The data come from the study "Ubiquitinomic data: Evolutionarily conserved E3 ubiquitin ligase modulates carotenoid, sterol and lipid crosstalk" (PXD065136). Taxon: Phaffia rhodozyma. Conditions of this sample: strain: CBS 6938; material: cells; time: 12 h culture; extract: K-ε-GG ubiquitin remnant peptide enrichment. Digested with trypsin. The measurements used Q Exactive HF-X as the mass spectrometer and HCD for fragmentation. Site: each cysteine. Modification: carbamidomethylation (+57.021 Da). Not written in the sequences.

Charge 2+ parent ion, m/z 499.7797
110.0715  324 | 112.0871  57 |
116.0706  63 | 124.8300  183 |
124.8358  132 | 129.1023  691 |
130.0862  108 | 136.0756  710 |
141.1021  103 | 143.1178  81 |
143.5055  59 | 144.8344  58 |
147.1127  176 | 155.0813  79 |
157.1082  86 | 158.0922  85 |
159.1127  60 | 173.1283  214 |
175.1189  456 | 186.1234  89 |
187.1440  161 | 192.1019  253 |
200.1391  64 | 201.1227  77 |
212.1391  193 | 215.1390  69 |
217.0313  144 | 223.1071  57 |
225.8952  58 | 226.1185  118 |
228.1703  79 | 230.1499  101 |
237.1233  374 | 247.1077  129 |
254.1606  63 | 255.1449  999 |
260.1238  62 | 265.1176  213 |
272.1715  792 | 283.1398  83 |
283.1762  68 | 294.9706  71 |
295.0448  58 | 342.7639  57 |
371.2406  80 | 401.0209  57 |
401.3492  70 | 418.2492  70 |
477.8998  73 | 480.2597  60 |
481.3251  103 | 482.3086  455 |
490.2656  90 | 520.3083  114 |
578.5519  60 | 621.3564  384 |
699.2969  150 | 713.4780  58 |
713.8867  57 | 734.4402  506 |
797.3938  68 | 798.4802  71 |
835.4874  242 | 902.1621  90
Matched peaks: 129.10 y1-H2O, 130.09 y1-NH3, 136.08 Imm-Y, 147.11 y1, 237.12 a2, 247.11 b2-H2O, 265.12 b2, 418.25 y8++, 520.31 y5, 621.36 y6, 734.44 y7, 835.49 y8
ID: YTLTSTGKK (99%)
Modifications: none
Formula: C44H75N11O15
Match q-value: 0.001
Neutral mass: 997.545 Da
Stretches of unproven order: S5-K8